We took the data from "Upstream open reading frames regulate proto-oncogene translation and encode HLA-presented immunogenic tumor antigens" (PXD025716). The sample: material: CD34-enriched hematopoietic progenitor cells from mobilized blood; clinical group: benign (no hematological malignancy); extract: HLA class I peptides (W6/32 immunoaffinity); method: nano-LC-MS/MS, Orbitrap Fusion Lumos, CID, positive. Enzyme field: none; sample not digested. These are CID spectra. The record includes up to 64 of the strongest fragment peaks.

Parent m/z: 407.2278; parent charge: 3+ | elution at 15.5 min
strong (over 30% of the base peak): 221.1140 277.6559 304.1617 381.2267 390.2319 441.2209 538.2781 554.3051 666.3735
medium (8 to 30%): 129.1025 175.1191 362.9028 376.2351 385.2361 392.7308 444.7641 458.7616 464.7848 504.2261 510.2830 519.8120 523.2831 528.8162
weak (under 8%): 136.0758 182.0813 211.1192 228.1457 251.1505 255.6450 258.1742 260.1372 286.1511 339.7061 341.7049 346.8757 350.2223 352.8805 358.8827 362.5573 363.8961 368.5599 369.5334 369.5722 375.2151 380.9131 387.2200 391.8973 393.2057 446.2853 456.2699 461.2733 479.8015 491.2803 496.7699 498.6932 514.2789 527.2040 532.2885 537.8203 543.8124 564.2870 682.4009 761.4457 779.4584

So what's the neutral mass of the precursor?
The calculation (m/z − 1.00728) × 3 returns 1218.662 Da.

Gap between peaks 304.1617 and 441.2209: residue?
Measured gap 137.0592 versus residue mass 137.0589: a match to histidine (H).

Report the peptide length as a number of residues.
Residue count: 9.

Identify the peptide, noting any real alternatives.
ARFYKLHER [firm, 99%]

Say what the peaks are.
441.22 [y(3)], 381.23 [b(6)-H2O++], 666.37 [b(5)], 554.31 [y(4)], 221.11 [y(3)++], 390.23 [b(6)++], 538.28 [b(4)], 304.16 [y(2)], 277.66 [y(4)++], 458.76 [b(7)++], 175.12 [y(1)], 523.28 [b(8)++], 510.28 [a(4)], 496.77 [y(7)++], 251.15 [int. LH], 779.46 [b(6)], 211.12 [b(2)-NH3], 375.22 [b(3)], 761.45 [b(6)-H2O], 228.15 [b(2)], 286.15 [y(2)-H2O], 341.70 [y(5)++], 136.08 [imm Y], 514.28 [b(8)-H2O++], 682.40 [y(5)]

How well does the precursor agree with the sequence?
The mass error is -0.5 ppm, as the calculated m/z is 407.2280.

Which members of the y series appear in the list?
y1, y2, y3, y4, y5 and y7.

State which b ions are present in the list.
b2, b3, b4, b5, b6, b7 and b8.

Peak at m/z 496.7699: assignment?
The peak at m/z 496.7699 comes from y(7)++, that is, the last 7 residues (FYKLHER), charge 2+.